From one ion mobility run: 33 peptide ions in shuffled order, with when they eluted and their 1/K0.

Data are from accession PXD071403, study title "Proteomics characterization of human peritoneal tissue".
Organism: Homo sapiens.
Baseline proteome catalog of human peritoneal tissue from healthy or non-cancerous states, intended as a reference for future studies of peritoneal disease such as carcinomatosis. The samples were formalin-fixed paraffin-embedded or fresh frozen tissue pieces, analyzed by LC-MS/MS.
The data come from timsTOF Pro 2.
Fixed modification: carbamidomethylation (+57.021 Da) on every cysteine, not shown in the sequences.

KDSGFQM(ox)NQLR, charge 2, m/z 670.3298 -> 1/K0 0.915, RT 6.4 min
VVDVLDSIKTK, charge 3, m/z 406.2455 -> 1/K0 0.741, RT 18.9 min
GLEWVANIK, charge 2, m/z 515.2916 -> 1/K0 0.829, RT 25.2 min
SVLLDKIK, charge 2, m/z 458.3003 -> 1/K0 0.817, RT 12.3 min
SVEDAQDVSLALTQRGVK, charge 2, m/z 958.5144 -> 1/K0 1.190, RT 19.8 min
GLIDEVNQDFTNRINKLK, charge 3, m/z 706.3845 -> 1/K0 0.902, RT 30.1 min
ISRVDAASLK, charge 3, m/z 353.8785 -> 1/K0 0.671, RT 7.7 min
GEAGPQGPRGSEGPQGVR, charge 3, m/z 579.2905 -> 1/K0 0.770, RT 5.6 min
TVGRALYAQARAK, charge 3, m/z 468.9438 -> 1/K0 0.764, RT 6.2 min
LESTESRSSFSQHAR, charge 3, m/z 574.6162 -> 1/K0 0.846, RT 5.0 min
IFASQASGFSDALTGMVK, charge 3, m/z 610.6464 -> 1/K0 0.847, RT 31.5 min
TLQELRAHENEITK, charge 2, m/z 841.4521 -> 1/K0 1.072, RT 10.0 min
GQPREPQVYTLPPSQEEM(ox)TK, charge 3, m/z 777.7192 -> 1/K0 0.896, RT 13.0 min
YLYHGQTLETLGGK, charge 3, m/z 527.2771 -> 1/K0 0.774, RT 16.2 min
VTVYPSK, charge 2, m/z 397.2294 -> 1/K0 0.750, RT 6.6 min
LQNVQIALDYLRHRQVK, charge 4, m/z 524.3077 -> 1/K0 0.761, RT 22.7 min
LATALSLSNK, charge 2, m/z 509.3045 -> 1/K0 0.827, RT 14.5 min
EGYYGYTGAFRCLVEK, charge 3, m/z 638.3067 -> 1/K0 0.900, RT 26.1 min
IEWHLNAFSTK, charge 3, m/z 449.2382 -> 1/K0 0.769, RT 23.3 min
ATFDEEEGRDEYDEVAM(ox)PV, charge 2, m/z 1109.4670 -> 1/K0 1.140, RT 21.6 min
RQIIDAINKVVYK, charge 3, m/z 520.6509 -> 1/K0 0.818, RT 17.8 min
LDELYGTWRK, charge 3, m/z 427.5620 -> 1/K0 0.738, RT 15.4 min
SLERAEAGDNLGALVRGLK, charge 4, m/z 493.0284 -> 1/K0 0.797, RT 23.3 min
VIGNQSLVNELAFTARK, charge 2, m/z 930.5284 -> 1/K0 1.152, RT 25.6 min
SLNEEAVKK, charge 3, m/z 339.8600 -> 1/K0 0.659, RT 4.4 min
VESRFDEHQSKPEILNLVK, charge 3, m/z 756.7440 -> 1/K0 0.925, RT 18.4 min
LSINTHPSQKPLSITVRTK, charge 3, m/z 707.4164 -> 1/K0 0.948, RT 13.5 min
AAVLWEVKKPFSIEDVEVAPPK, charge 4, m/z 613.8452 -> 1/K0 0.848, RT 29.7 min
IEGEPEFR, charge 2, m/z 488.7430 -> 1/K0 0.784, RT 11.4 min
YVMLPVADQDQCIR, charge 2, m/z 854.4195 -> 1/K0 1.022, RT 23.7 min
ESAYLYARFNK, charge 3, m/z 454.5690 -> 1/K0 0.764, RT 14.4 min
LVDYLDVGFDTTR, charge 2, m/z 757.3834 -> 1/K0 0.978, RT 30.7 min
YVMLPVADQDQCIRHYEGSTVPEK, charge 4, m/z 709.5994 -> 1/K0 0.960, RT 21.6 min